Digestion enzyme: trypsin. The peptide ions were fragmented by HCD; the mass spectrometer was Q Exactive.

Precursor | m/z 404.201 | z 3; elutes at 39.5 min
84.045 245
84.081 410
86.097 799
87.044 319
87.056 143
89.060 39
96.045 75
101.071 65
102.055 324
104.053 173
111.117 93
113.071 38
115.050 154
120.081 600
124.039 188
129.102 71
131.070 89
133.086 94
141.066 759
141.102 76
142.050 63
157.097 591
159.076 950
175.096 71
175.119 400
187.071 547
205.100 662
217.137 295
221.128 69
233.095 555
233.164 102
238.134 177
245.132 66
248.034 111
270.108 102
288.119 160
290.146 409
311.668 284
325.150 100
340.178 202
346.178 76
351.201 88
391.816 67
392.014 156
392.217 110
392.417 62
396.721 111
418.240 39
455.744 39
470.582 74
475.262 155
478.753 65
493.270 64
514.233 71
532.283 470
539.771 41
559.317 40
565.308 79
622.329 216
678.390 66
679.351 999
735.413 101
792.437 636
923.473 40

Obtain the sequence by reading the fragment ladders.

Precursor at m/z 404.201 and 3+, hence neutral mass 1209.581 Da.

y ladder as read from the C-terminus, with water plus a proton (19.018) as the base:
y1 175.119: +156.101 = R
y2 290.146: +115.027 = D
y ion 532.283: +242.137 = a mass that would fit E + L/I, or K + N
y ion 679.351: +147.068 = F
y ion 792.437: +113.086 = L/I
y ion 923.473: +131.036 = M
Beyond the last y ion, up to the whole peptide (MH+): 287.12 = a mass that would fit T + W

We read the b series from the N-terminus, starting from a proton (1.007):
b ion 187.071: +186.064 = a mass that would fit W, or A + D, or E + G
b ion 288.119: +101.048 = T

Result: (186.064 Da)TMLF(242.137 Da)DR, incomplete where a mass is shown. L stands for leucine or isoleucine, which have the same mass.

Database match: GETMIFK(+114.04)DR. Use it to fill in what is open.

GE weighs 186.064, for the gap of 186.064.
K(+114.04) weighs 242.138, for the gap of 242.137.
The peptide's calculated mass is 1209.581 Da.

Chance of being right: 99%
Peaks accounted for: y1 (175.119), y2 (290.146), y3 (532.283), y4 (679.351), y4^2 (340.178), y5 (792.437), y5^2 (396.721), y6 (923.473), b2 (187.071), b3 (288.119), b3-18 (270.108), b5-18 (514.233), a2 (159.076), int. TM-28 (205.100), int. MI-28 (217.137), int. TM (233.095), int. MI (245.132), int. TMI (346.178), imm(E-18) (84.045), imm(L/I) (86.097), imm(E) (102.055), imm(M) (104.053), imm(F) (120.081)